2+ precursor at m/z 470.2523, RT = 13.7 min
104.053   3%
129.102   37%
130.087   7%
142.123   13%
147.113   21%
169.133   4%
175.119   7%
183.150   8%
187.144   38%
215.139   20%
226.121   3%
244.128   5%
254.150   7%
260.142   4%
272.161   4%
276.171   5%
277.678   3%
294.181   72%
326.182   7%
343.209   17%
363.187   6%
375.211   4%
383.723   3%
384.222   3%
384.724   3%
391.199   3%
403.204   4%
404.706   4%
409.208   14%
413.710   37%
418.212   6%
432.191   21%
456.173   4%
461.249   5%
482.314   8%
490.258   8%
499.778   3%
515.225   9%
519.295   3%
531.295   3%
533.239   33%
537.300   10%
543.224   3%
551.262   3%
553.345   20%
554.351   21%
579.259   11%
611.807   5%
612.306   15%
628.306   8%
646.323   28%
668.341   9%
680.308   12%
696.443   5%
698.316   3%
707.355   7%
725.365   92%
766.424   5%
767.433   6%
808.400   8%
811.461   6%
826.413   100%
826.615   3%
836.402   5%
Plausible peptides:
* ITGMKDFK (prob. 50%)
* LTGMKDFK (prob. 50%)
Mass alone cannot separate the I and L versions.
Measured neutral mass: 938.490 Da
What each peak is, taking the likeliest candidate:
104.053   3% = Imm-M
129.102   37% = y1-H2O
130.087   7% = y1-NH3
142.123   13% = unknown
147.113   21% = y1
169.133   4% = unknown
175.119   7% = unknown
183.150   8% = unknown
187.144   38% = a2
215.139   20% = b2
226.121   3% = unknown
244.128   5% = internal KD
254.150   7% = b3-H2O
260.142   4% = internal MK
272.161   4% = b3
276.171   5% = y2-H2O
277.678   3% = unknown
294.181   72% = y2
326.182   7% = unknown
343.209   17% = unknown
363.187   6% = y6(2+)
375.211   4% = unknown
383.723   3% = unknown
384.222   3% = unknown
384.724   3% = unknown
391.199   3% = y3-H2O
403.204   4% = b4
404.706   4% = y7-H2O(2+)
409.208   14% = y3
413.710   37% = y7(2+)
418.212   6% = internal TGMK
432.191   21% = internal GMKD
456.173   4% = unknown
461.249   5% = precursor-H2O(2+)
482.314   8% = unknown
490.258   8% = unknown
499.778   3% = unknown
515.225   9% = unknown
519.295   3% = y4-H2O
531.295   3% = b5
533.239   33% = unknown
537.300   10% = y4
543.224   3% = unknown
551.262   3% = unknown
553.345   20% = unknown
554.351   21% = unknown
579.259   11% = unknown
611.807   5% = unknown
612.306   15% = unknown
628.306   8% = unknown
646.323   28% = b6
668.341   9% = y5
680.308   12% = unknown
696.443   5% = unknown
698.316   3% = unknown
707.355   7% = y6-H2O
725.365   92% = y6
766.424   5% = unknown
767.433   6% = unknown
808.400   8% = y7-H2O
811.461   6% = unknown
826.413   100% = y7
826.615   3% = unknown
836.402   5% = unknown

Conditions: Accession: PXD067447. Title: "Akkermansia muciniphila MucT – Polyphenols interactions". The sample comes from Akkermansia muciniphila ATCC BAA-835. Recorded for this sample: strain: MucT (ATCC BAA-835); material: cells; medium: basal medium; treatment: vehicle control; time: 12 h. The protease here was trypsin. Note that the data were acquired on Orbitrap Exploris 480 with HCD fragmentation.